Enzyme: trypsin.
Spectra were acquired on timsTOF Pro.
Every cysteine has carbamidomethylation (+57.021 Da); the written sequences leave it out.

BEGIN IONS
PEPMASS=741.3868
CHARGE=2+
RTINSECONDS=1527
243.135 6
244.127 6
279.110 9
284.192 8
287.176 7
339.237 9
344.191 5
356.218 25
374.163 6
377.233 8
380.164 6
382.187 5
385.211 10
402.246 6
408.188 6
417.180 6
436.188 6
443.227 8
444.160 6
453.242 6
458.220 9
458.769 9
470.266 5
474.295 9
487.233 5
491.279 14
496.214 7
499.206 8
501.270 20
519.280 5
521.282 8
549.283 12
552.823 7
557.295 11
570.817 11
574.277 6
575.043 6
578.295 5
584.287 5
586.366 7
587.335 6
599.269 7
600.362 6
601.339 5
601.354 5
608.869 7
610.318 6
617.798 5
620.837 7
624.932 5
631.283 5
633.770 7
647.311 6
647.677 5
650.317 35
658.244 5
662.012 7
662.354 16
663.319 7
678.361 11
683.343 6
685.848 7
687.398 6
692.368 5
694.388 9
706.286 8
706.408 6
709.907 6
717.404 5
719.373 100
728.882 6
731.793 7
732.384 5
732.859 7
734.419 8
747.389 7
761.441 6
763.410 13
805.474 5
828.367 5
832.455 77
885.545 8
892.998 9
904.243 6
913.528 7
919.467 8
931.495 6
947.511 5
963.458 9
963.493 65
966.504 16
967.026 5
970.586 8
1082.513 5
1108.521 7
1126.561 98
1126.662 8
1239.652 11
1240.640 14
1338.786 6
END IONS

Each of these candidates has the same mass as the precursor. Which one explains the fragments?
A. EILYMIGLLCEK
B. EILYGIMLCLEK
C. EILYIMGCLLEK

Best fit: A

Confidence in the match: 0.99
Peak annotations: 719.37 = y6; 1126.56 = y9; 832.46 = y7; 963.49 = y8; 650.32 = b5; 356.22 = b3; 501.27 = b4-H2O; 662.35 = y5; 763.41 = b6; 1239.65 = y10; 521.28 = ILYM internal; 436.19 = y3; 243.14 = b2; 732.38 = parent-H2O++; 519.28 = b4